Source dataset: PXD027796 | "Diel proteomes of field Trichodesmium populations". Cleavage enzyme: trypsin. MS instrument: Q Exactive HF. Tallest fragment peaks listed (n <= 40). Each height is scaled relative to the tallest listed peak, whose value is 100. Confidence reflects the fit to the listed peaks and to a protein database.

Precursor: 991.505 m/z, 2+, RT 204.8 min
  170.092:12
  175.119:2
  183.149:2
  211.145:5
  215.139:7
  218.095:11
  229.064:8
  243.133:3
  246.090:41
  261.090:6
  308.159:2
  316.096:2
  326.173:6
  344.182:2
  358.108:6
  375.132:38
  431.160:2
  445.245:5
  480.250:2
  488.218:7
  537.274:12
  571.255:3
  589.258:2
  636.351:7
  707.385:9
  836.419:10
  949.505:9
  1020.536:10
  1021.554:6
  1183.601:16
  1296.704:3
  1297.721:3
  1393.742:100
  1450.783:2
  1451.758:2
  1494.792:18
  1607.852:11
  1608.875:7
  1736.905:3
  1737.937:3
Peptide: NMELTPIYAIEAVGSFAR
Reliability: confident
Modifications: none
Formula: C89H140N22O27S
Share of listed intensity explained: 88%
Bond coverage: 14 of 17
Peptide ends: one end was not made by the enzyme
Matched peaks: 175.119 y1; 480.250 y4; 537.274 y5; 636.351 y6; 707.385 y7; 836.419 y8; 949.505 y9; 1020.536 y10; 1183.601 y11; 1296.704 y12; 1393.742 y13; 1494.792 y14; 1607.852 y15; 1736.905 y16; 246.090 b2; 375.132 b3; 488.218 b4; 589.258 b5; 229.064 b2-NH3; 358.108 b3-NH3; 571.255 b5-H2O; 218.095 a2; 183.149 internal PI-CO; 211.145 internal PI; 215.139 internal LT; 243.133 internal EL; 261.090 internal ME; 344.182 internal ELT; 445.245 internal PIYA